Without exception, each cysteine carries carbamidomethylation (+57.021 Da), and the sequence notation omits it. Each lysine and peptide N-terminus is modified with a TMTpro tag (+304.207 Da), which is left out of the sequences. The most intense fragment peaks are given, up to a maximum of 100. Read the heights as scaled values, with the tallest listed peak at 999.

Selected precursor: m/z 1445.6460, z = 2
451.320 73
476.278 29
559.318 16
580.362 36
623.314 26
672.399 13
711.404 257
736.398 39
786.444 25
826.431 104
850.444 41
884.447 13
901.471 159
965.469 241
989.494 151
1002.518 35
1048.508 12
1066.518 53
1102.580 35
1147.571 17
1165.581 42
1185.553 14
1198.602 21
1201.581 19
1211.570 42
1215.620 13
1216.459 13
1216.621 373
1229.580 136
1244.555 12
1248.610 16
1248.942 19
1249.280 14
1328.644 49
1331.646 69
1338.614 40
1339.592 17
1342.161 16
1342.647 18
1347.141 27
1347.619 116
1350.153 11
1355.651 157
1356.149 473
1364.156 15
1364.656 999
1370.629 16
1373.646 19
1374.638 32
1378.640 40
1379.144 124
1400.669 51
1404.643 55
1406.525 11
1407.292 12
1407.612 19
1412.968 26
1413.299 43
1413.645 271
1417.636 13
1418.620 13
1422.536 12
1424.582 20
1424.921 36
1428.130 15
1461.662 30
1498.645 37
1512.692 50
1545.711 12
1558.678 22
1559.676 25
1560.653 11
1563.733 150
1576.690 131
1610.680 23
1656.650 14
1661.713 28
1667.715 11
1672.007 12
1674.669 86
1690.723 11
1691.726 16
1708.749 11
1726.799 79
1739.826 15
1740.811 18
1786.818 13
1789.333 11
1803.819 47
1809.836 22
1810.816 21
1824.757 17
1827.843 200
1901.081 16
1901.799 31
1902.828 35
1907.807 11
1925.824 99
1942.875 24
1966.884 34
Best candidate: GNM[Oxidation]INDTYYS[Phospho]DNIYDMEK
How sure: almost certain
Mods: oxidation on M3 and phosphorylation on S10; Share of listed intensity explained: 55%; Backbone bonds with an ion: 16 of 17; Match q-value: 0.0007; Order not shown by the fragments: G1-N2
What each peak is:
451.320 → y(1) +K
580.362 → y(2) +E
711.404 → y(3) +M
826.431 → y(4) +D
989.494 → y(5) +Y
1102.580 → y(6) +I
1216.621 → y(7) +N
1331.646 → y(8) +D
1498.645 → y(9) +S[Phospho]
1661.713 → y(10) +Y
1925.824 → y(12) +TY
476.278 → b(2) +GN
623.314 → b(3) +M[Oxidation]
736.398 → b(4) +I
850.444 → b(5) +N
965.469 → b(6) +D
1066.518 → b(7) +T
1229.580 → b(8) +Y
1674.669 → b(11) +YS[Phospho]D
1901.799 → b(13) +NI
1198.602 → y(7)-H2O
1400.669 → y(9)-H3PO4
1563.733 → y(10)-H3PO4
1726.799 → y(11)-H3PO4
1827.843 → y(12)-H3PO4
1907.807 → y(12)-H2O
1942.875 → y(13)-H3PO4
559.318 → b(3)-CH4SO
672.399 → b(4)-CH4SO
786.444 → b(5)-CH4SO
901.471 → b(6)-CH4SO
1002.518 → b(7)-CH4SO
1048.508 → b(7)-H2O
1165.581 → b(8)-CH4SO
1211.570 → b(8)-H2O
1328.644 → b(9)-CH4SO
1374.638 → b(9)-H2O
1461.662 → b(10)-H3PO4
1576.690 → b(11)-H3PO4
1610.680 → b(11)-CH4SO
1656.650 → b(11)-H2O
1690.723 → b(12)-H3PO4
1803.819 → b(13)-H3PO4
1966.884 → b(14)-H3PO4
1201.581 → a(8)
1413.645 → precursor-CH4SO 2+
1691.726 → b(12)-H3PO4 M+1

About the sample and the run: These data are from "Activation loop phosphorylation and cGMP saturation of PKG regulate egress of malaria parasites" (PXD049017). Origin (species): Plasmodium falciparum 3D7. Protein cleavage by trypsin. Peptides were fragmented with CID and the spectra were recorded on Orbitrap Eclipse.